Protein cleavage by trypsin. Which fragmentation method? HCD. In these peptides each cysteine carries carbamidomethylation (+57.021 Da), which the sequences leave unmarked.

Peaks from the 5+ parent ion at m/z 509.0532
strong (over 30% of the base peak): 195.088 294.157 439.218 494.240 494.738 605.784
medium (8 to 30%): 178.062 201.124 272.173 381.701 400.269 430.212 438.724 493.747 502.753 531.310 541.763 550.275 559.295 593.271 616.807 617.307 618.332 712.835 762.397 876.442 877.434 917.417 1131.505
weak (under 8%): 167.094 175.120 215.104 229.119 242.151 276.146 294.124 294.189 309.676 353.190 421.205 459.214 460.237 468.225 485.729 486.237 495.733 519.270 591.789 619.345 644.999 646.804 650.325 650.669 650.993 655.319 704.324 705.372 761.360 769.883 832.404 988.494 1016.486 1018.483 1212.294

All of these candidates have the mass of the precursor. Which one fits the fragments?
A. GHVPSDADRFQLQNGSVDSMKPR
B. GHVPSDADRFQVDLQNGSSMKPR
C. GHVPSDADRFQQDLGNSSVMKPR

Final answer: B, GHVPSDADRFQVDLQNGSSMKPR.

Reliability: confident, 99%
Peak labels: 175.120 y1, 272.173 y2, 400.269 y3, 531.310 y4, 309.676 y5++, 705.372 y6, 353.190 y6++, 762.397 y7, 381.701 y7++, 876.442 y8, 438.724 y8++, 502.753 y9++, 559.295 y10++, 616.807 y11++, 650.325 y17+++, 195.088 b2, 294.157 b3, 593.271 b6, 468.225 b9++, 541.763 b10++, 605.784 b11++, 655.319 b12++, 712.835 b13++, 430.212 y8-NH3++, 493.747 y9-H2O++, 494.240 y9-NH3++, 276.146 b3-H2O, 460.237 b5-H2O, 917.417 b9-H2O, 459.214 b9-H2O++, 646.804 b12-NH3++, 704.324 b13-NH3++, 167.094 a2, 201.124 internal DL-CO, 215.104 internal VD, 229.119 internal DL, 242.151 internal LQ, 494.738 y9-NH3++ M+1, 617.307 y11++ M+1